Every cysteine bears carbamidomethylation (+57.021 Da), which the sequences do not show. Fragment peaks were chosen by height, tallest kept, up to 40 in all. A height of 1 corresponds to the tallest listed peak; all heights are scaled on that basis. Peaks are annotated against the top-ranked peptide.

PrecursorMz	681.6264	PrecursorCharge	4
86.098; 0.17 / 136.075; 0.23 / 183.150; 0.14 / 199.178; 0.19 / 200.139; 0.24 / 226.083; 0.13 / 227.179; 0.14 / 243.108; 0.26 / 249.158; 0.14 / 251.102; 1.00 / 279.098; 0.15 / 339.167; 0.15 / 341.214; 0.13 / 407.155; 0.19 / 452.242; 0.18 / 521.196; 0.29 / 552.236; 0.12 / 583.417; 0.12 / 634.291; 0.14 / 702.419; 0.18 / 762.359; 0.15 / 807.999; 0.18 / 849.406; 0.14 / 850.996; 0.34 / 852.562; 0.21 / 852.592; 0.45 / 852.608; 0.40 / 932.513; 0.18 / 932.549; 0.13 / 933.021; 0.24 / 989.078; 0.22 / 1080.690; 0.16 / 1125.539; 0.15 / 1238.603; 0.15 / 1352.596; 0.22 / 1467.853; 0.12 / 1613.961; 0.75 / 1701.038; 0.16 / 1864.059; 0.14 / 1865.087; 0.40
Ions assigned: 583.417 is y5 | 852.608 is y7 +IR | 702.419 is y12++ | 1613.961 is y14 +PL | 1701.038 is y15 +S | 850.996 is y15++ | 1864.059 is y16 +Y | 932.549 is y16++ | 989.078 is y17++ +L | 279.098 is b2 +DY | 407.155 is b3 +Q | 521.196 is b4 +N | 634.291 is b5 +I | 251.102 is a2 | 243.108 is internal QN | 86.098 is L/I immonium | 136.075 is Y immonium
Likeliest peptide: DYQNILLYSPLGHELDIRPLILK
Certainty: 0.99
PTMs: none | Chemical formula: C127H203N31O35 | Calculated mass: 2722.5058 Da | Cleavages seen: 11 of 22

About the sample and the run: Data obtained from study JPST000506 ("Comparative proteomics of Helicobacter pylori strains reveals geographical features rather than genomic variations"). Recorded for this sample: organism: Helicobacter pylori. Enzymatic digestion was performed using trypsin.